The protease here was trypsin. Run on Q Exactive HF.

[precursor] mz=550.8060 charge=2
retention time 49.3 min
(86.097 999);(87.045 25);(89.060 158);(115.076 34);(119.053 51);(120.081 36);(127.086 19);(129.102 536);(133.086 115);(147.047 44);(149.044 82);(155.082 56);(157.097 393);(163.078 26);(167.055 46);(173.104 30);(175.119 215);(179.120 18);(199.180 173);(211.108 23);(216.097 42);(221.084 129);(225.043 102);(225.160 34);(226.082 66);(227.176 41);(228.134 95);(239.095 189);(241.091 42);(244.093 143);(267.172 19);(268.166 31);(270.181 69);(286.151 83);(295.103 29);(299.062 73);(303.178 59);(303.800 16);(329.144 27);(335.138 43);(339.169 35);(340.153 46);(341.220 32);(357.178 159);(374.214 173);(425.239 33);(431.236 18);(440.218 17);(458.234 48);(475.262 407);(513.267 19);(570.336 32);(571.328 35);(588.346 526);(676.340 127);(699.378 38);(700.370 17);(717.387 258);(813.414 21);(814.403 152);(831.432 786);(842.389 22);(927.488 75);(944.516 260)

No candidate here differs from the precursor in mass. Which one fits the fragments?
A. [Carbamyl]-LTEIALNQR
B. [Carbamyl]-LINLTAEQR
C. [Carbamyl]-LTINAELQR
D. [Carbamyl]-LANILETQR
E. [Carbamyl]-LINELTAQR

Result: E, [Carbamyl]-LINELTAQR.

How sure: 90%
Peak annotations: 86.097: imm(L/I), 129.102: a1, 157.097: b1, 175.119: y1, 216.097: internal-NE-CO, 226.082: internal-NE-H2O, 228.134: internal-IN, 244.093: internal-NE, 270.181: b2, 286.151: y2-NH3, 303.178: y2, 339.169: internal-INE-H2O, 357.178: internal-INE, 374.214: y3, 458.234: y4-NH3, 475.262: y4, 513.267: b4, 570.336: y5-H2O, 588.346: y5, 699.378: y6-H2O, 717.387: y6, 813.414: y7-H2O, 814.403: y7-NH3, 831.432: y7, 927.488: y8-NH3, 944.516: y8